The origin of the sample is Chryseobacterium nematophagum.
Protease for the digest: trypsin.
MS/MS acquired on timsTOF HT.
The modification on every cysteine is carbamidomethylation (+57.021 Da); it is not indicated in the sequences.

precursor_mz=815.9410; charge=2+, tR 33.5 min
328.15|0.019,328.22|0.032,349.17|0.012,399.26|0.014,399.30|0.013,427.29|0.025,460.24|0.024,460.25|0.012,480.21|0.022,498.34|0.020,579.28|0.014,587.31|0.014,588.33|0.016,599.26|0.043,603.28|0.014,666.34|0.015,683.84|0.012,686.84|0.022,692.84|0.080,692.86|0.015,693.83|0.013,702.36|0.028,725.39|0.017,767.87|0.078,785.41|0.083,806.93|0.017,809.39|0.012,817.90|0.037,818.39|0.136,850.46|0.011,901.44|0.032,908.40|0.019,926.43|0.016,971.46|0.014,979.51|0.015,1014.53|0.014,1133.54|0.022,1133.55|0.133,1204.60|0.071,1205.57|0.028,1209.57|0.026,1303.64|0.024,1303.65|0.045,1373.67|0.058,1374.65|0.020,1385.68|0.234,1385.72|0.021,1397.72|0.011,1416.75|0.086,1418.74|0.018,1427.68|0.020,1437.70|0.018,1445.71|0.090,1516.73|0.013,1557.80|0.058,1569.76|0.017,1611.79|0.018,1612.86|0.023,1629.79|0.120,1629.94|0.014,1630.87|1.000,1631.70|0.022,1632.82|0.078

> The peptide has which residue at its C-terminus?
Lysine, K.

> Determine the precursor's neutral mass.
1629.867 Da. Working: subtract the proton mass 1.00728 from the m/z, then multiply by 2.

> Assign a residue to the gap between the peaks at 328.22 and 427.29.
The residue matching the gap of 99.07 is valine (V), residue mass 99.07.

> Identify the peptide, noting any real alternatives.
1. TIIVAPKAEEVMDSK (confident, 99%)

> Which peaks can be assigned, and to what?
  1630.87 parent+
  1133.55 y10+
  1416.75 y13+
  1204.60 y11+
  1303.65 y12+
  328.22 b3+
  427.29 b4+
  480.21 y4+
  498.34 b5+
  908.40 y8+
  806.93 parent-H2O++
  579.28 y5+
  349.17 y3+
  1397.72 b13+

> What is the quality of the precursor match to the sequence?
Against the calculated m/z of 815.9397, the error is +1.6 ppm.